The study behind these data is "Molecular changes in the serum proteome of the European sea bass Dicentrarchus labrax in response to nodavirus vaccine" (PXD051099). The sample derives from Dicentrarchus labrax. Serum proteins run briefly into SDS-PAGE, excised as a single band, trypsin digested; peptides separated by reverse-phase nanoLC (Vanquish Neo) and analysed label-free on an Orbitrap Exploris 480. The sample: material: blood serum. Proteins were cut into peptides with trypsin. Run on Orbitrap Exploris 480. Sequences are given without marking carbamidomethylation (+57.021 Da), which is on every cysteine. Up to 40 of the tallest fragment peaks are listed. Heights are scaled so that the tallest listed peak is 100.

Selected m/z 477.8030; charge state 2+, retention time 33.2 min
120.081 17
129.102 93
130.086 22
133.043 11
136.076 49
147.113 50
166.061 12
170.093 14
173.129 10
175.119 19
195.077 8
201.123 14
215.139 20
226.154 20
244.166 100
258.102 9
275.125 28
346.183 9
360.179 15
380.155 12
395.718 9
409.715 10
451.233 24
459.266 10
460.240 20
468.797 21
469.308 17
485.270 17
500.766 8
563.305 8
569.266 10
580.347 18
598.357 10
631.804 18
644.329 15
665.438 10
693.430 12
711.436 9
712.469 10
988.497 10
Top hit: ELKNLIPK [99%]
PTMs: none
Formula: C44H79N11O12
Precursor error: +0.5 ppm
Matched intensity: 50%
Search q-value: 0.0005
Residues whose order the peaks leave open: E1-L2, K3-N4
Ion assignments: y(1)-18 (129.102), y(1)-17 (130.086), y(1) (147.113), a(2) (215.139), y(2)-18 (226.154), y(2) (244.166), p-18^2 (468.797), b(4) (485.270), b(5)-18 (580.347), b(5) (598.357), b(6)-18 (693.430), b(6) (711.436), y(6) (712.469)